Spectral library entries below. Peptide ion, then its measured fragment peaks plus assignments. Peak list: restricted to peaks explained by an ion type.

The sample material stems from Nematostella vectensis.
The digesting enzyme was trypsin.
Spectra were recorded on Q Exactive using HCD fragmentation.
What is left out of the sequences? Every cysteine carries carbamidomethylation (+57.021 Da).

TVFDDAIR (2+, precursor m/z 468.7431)
72.082 16 [V immonium]
74.060 6 [a1]
86.097 35 [L/I immonium]
120.081 28 [F immonium]
173.129 100 [a2]
175.119 11 [y1]
201.123 20 [b2]
235.108 2 [internal-FD-CO]
263.103 5 [internal-FD]
359.239 9 [y3]
449.163 1 [internal-FDDA]
474.267 13 [y4]
589.291 8 [y5]
736.362 31 [y6]
ID confidence: 98%

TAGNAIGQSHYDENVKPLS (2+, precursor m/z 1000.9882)
145.098 8 [a2]
173.092 7 [b2]
219.133 8 [y2]
243.108 11 [internal-AGN]
298.175 8 [y3-H2O]
316.187 100 [y3]
339.238 7 [internal-KPL]
344.154 9 [b4]
387.200 6 [a5]
397.183 19 [b5-H2O]
398.169 9 [b5-NH3]
415.194 31 [b5]
444.283 31 [y4]
510.264 6 [b6-H2O]
511.252 6 [b6-NH3]
585.302 86 [b7]
729.814 6 [b14 2+]
1215.537 7 [b12]
1216.538 7 [b12 isotope]
1458.613 23 [b14]
1473.691 28 [y13]
1540.660 8 [b15-NH3]
1557.694 46 [b15]
1685.814 33 [b16]
ID confidence: 99%

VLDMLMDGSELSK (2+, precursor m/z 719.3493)
104.053 12 [M immonium]
129.102 28 [y1-H2O]
130.086 13 [y1-NH3]
147.113 16 [y1]
185.165 100 [a2]
213.160 40 [b2]
217.137 6 [internal-ML-CO]
219.080 6 [internal-DM-CO]
229.119 5 [internal-LD]
234.145 19 [y2]
245.133 8 [internal-ML]
247.075 12 [internal-DM]
328.187 91 [b3]
347.229 12 [y3]
360.158 37 [internal-LDM]
459.227 15 [b4]
473.246 7 [internal-LDML]
602.318 4 [y6-H2O]
620.325 37 [y6]
735.351 42 [y7]
866.392 89 [y8]
979.474 37 [y9]
1110.511 20 [y10]
1225.542 51 [y11]
ID confidence: 99%

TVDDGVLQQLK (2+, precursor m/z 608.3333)
84.045 6 [Q-NH3 immonium]
84.081 16 [K-NH3 immonium]
86.097 100 [L/I immonium]
101.071 10 [Q immonium]
129.102 21 [y1-H2O]
130.087 8 [y1-NH3]
147.113 12 [y1]
173.129 84 [a2]
183.113 6 [b2-H2O]
201.123 31 [b2]
260.196 2 [y2]
316.149 4 [b3]
388.254 4 [y3]
498.302 4 [y4-H2O]
629.397 8 [y5]
900.508 5 [y8]
1015.539 22 [y9]
ID confidence: 99%